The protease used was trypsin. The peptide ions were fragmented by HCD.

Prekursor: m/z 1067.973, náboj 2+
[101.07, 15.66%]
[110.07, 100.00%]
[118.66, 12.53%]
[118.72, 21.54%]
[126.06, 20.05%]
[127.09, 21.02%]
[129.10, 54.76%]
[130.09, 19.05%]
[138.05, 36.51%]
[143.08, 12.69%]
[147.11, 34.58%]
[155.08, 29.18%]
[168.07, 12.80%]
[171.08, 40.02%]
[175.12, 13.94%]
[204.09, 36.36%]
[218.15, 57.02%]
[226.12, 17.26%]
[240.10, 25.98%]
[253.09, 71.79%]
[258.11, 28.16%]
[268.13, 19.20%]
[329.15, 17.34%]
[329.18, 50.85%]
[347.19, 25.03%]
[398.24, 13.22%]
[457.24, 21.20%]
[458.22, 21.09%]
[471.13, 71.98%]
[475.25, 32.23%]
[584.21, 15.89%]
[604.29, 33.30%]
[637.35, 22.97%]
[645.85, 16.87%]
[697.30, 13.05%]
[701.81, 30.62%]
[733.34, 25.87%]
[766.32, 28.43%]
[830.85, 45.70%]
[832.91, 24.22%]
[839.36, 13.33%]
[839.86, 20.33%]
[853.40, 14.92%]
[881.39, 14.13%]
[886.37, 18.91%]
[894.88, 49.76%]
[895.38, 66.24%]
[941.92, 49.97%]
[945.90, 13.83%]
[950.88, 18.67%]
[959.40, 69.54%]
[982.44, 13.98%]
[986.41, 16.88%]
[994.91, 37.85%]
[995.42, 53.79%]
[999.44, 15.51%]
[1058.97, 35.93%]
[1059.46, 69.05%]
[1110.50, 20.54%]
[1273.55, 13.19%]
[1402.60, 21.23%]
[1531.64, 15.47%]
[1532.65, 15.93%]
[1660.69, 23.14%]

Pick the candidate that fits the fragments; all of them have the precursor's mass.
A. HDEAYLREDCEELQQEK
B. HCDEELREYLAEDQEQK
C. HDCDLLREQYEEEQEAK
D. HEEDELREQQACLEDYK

Pick C, HDCDLLREQYEEEQEAK.

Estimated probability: 0.99
Peak identities: 101.07: imm(Q) | 110.07: imm(H) | 129.10: y(1)-H2O | 130.09: y(1)-NH3 | 147.11: y(1) | 218.15: y(2) | 240.10: int EQ-H2O | 253.09: b(2) | 258.11: int EQ | 329.15: int QEA | 329.18: y(3)-H2O | 347.19: y(3) | 457.24: y(4)-H2O | 458.22: y(4)-NH3 | 471.13: b(4) | 475.25: y(4) | 584.21: b(5) | 604.29: y(5) | 697.30: b(6) | 701.81: b(11)^2+ | 733.34: y(6) | 766.32: b(12)^2+ | 830.85: b(13)^2+ | 832.91: y(13)^2+ | 853.40: b(7) | 886.37: b(14)-NH3^2+ | 894.88: b(14)^2+ | 895.38: b(14)^2+ M+1 | 941.92: y(15)^2+ | 950.88: b(15)-NH3^2+ | 959.40: b(15)^2+ | 982.44: b(8) | 986.41: b(16)-NH3^2+ | 994.91: b(16)^2+ | 995.42: b(16)^2+ M+1 | 999.44: y(16)^2+ | 1058.97: prec-H2O^2+ | 1059.46: prec-NH3^2+ | 1110.50: b(9) | 1273.55: b(10) | 1402.60: b(11) | 1531.64: b(12) | 1532.65: b(12) M+1 | 1660.69: b(13)